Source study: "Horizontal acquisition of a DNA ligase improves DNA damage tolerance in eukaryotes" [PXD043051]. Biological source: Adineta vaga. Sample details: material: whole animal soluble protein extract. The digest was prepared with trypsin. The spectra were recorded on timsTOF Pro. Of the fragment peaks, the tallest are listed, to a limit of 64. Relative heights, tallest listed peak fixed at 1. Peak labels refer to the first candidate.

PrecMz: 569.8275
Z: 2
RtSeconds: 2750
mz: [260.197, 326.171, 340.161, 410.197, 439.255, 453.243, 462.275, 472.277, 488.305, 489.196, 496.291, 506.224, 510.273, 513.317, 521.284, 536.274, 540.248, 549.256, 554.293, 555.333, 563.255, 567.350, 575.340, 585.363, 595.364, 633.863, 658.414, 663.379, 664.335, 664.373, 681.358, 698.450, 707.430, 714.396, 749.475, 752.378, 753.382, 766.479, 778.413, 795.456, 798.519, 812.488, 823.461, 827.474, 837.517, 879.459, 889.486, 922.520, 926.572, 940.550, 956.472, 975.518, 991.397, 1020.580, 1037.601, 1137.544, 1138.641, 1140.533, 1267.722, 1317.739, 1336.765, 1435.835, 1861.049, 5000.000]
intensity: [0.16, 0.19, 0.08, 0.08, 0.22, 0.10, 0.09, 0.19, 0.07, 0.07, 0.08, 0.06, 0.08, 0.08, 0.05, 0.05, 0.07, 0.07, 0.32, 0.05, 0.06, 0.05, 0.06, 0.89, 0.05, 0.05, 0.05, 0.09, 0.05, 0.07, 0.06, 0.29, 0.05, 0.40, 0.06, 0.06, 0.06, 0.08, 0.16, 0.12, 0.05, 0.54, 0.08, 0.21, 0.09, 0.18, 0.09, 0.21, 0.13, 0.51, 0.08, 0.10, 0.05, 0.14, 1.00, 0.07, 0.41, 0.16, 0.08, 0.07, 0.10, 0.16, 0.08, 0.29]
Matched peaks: 260.197: y2; 488.305: y4; 585.363: y5; 698.450: y6; 812.488: y7; 940.550: y8; 1037.601: y9; 554.293: b5; 879.459: b8; 567.350: y5-H2O; 795.456: y7-NH3; 922.520: y8-H2O; 1020.580: y9-NH3; 536.274: b5-H2O; 975.518: b9-NH3; 1138.641: prec; 326.171: int. PLD; 340.161: int. PQN; 439.255: int. LPLD; 453.243: int. PQNL; 663.379: int. PQNLPL
Call: TPQNLPLDIK
Assignment confidence: secure
Mods: none
Monoisotopic mass: 1137.6394 Da
Precursor mass error: +0.9 ppm
Matched intensity: 58%
Backbone bonds with an ion: 7 of 9
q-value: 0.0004
Source protein: Aspartate carbamoyltransferase (XAT740_LOCUS43790, A0A815XVG0)
Residues: 980-989
Observed mass: 1137.640 Da